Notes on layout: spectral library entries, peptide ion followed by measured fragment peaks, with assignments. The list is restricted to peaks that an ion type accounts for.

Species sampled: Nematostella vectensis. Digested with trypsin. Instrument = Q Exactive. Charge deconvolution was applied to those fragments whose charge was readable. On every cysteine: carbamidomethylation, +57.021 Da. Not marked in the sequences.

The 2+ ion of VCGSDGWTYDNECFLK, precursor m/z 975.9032
136.076	13	Imm-Y
147.113	42	y1+
159.091	12	Imm-W
232.112	16	a2+
260.107	48	b2+
260.197	29	y2+
287.080	7	CGS-H2O internal
305.091	11	CGS internal
317.127	7	b3+
407.265	15	y3+
420.117	22	CGSD internal
519.183	7	b5+
567.296	26	y4+
810.380	44	y6+
925.406	45	y7+
1088.473	57	y8+
1189.518	100	y9+
1432.622	41	y11+
1547.652	16	y12+
1634.683	8	y13+
1691.704	43	y14+
Probability correct: 99%

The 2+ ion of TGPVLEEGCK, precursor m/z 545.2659
84.045	9	Imm-E-H2O
84.081	21	Imm-K-NH3
86.097	21	Imm-L/I
102.055	6	Imm-E
127.086	5	GP-CO internal
129.102	36	y1-H2O+
130.087	10	y1-NH3+
131.081	12	a2+
133.043	17	Imm-C(cam)
147.113	15	y1+
155.081	10	GP internal
159.077	16	b2+
169.134	56	PV-CO internal
197.128	29	PV internal
254.150	6	GPV internal
256.129	11	b3+
307.142	5	y2+
310.213	3	PVL internal
327.202	12	a4+
355.197	6	b4+
364.164	11	y3+
493.204	13	y4+
604.236	4	y5-H2O+
622.249	25	y5+
735.333	76	y6+
834.402	21	y7+
931.455	100	y8+
988.479	6	y9+
Probability correct: 99%

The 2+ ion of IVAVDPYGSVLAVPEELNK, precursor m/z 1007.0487
143.117	4	VA-CO internal
171.113	4	VA internal
185.165	19	a2+
213.160	30	b2+
227.103	2	PE internal
233.128	4	PY-CO internal
261.124	3	PY internal
261.156	5	y2+
284.197	34	b3+
286.139	9	AVD internal
318.145	5	PYG internal
355.270	6	a4+
356.145	4	PEE internal
374.242	4	y3+
383.265	4	b4+
385.206	4	VAVD internal
469.230	3	PEEL internal
498.293	7	b5+
503.283	5	y4+
504.245	3	PYGSV internal
583.274	2	PEELN internal
617.332	5	PYGSVL internal
632.324	1	y5+
711.368	2	y6-H2O+
712.355	3	y6-NH3+
729.378	100	y6+
828.448	17	y7+
884.450	3	b9-H2O+
899.485	17	y8+
902.465	11	b9+
1001.524	2	b10+
1012.565	17	y9+
1111.640	6	y10+
1198.675	5	y11+
1255.683	13	y12+
1418.740	3	y13+
1497.803	1	y14-H2O+
1515.805	51	y14+
1630.828	16	y15+
Probability correct: 99%

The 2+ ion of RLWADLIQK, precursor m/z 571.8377
84.045	12	Imm-Q-NH3
84.081	11	Imm-K-NH3
86.097	48	Imm-L/I
101.071	15	Imm-Q
129.102	26	y1-H2O+
130.086	10	y1-NH3+
147.113	17	y1+
257.161	12	y2-H2O+
258.145	20	y2-NH3+
275.172	10	y2+
501.339	4	y4+
642.336	22	b5+
755.419	25	b6+
840.506	10	a7+
868.502	27	b7+
968.567	2	a8+
996.560	12	b8+
1142.670	100	parent+
Probability correct: 98%